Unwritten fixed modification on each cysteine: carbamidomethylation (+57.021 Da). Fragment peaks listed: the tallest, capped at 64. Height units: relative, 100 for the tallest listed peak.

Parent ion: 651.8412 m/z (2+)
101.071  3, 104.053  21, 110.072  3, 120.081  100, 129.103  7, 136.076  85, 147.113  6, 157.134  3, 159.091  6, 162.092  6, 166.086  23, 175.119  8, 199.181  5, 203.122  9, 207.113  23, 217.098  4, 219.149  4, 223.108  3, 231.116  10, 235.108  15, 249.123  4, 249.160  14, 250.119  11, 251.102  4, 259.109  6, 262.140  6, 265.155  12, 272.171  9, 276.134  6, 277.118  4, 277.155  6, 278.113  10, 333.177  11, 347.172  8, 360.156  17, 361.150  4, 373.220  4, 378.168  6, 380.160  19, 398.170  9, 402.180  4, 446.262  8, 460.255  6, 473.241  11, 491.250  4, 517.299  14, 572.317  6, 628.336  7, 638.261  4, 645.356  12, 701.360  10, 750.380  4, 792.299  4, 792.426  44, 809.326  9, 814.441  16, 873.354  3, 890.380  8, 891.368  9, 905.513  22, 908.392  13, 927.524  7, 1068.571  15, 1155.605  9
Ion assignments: y1 (147.113), y2 (262.140), y3 (333.177), y4 (446.262), y5 (517.299), y6 (645.356), y7 (792.426), y8 (905.513), y9 (1068.571), y10 (1155.605), b2 (235.108), b3 (398.170), y1-H2O (129.103), y6-NH3 (628.336), b2-H2O (217.098), b3-H2O (380.160), a2 (207.113), internal SY-CO (223.108), internal YL-CO (249.160), internal SY (251.102), internal FQ (276.134), internal YL (277.155), internal FQA (347.172), internal LFQA (460.255), imm. Q (101.071), imm. F (120.081), imm. Y (136.076)
Proposed sequence: FSYLFQALADK (0.99)
Calculated monoisotopic mass: 1301.6656 Da; Precursor error: +1.7 ppm

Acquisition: The sample analysed here came from Methylocystis hydrogenophila. The sample: strain: SC2; material: cells. The proteins were cleaved with trypsin. Note that the instrument was Q Exactive.